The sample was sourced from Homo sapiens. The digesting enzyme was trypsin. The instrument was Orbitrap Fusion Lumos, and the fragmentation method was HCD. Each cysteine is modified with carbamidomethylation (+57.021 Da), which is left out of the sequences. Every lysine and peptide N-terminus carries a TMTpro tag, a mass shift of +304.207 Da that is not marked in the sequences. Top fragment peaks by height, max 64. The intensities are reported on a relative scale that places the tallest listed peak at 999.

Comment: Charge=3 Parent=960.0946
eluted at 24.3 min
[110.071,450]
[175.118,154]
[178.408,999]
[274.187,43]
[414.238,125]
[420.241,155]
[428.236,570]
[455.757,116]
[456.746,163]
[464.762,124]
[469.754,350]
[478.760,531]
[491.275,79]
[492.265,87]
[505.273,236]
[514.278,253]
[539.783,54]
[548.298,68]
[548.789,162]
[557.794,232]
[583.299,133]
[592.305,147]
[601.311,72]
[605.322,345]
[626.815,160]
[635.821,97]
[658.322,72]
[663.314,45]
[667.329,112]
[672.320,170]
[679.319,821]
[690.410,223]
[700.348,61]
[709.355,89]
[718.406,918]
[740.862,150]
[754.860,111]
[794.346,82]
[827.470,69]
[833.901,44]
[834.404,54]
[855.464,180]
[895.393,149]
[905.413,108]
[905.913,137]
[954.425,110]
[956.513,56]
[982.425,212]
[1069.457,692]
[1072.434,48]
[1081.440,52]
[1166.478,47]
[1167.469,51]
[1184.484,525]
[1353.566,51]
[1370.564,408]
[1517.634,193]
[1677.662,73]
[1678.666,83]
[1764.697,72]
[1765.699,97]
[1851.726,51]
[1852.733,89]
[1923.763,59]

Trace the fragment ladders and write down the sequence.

The precursor at m/z 960.0946, charge 3+, has a neutral mass of 2877.262 Da.

y series, C-terminal end first, starting from the mass of water plus a proton (19.018):
y1 175.118: +156.100 = R
y2 274.187: +99.069 = V
y(n) 679.319: +405.132 = unidentified residues
y(n) 794.346: +115.027 = D
y(n) 895.393: +101.047 = T
y(n) 982.425: +87.032 = S
y(n) 1069.457: +87.032 = S
y(n) 1184.484: +115.027 = D
y(n) 1370.564: +186.080 = W
y(n) 1517.634: +147.070 = F
y(n) 1677.662: +160.028 = C(+57.02)
y(n) 1764.697: +87.035 = S
y(n) 1851.726: +87.029 = S
Beyond the last y ion, up to the whole peptide (MH+): 1026.54 = unidentified residues

b ladder from the N-terminus, baseline proton = 1.007:
b1 420.241: +419.234 = maybe D, after taking off the terminal +304.21
b(n) 548.298: +128.057 = a gap consistent with Q, or A + G
b(n) 605.322: +57.024 = G
b(n) 718.406: +113.084 = L/I
b(n) 855.464: +137.058 = H
b(n) 956.513: +101.049 = T

Joining the ladders at b 956.513 and y 1851.726: 71.04 = A

The steps fix {419.234}{128.057}GLHTASSCFWDSSTD{405.132}VR, where a mass stands for residues that they leave open. Leu and Ile weigh the same, so both are written L.

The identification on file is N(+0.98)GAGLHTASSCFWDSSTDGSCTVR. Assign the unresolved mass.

The gap of 419.234 is (+304.21)-N(+0.98), calculated 419.234.
The gap of 128.057 is GA, calculated 128.059.
The gap of 405.132 is GSC(+57.02)T, calculated 405.132.
The whole peptide comes to 2877.262 Da, against 2877.262 measured.

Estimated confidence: 0.99
Peak assignments:
- Imm-H, 110.071
- y1, 175.118
- y2, 274.187
- b1, 420.241
- b6^2, 428.236
- b7-H2O^2, 469.754
- b7^2, 478.760
- b8-H2O^2, 505.273
- b8^2, 514.278
- b3, 548.298
- b9-H2O^2, 548.789
- b9^2, 557.794
- b10-H2O^2, 592.305
- b10^2, 601.311
- b4, 605.322
- b11-H2O^2, 672.320
- y6, 679.319
- a5, 690.410
- b5, 718.406
- b12^2, 754.860
- y7, 794.346
- a6, 827.470
- b6, 855.464
- y8, 895.393
- b14^2, 905.413
- b14^2 iso1, 905.913
- parent-NH3^3, 954.425
- b7, 956.513
- y9, 982.425
- y10, 1069.457
- y19-NH3^2, 1072.434
- y11-H2O, 1166.478
- y11, 1184.484
- y12, 1370.564
- y13, 1517.634
- y14, 1677.662
- y14 iso1, 1678.666
- y15, 1764.697
- y15 iso1, 1765.699
- y16, 1851.726
- y16 iso1, 1852.733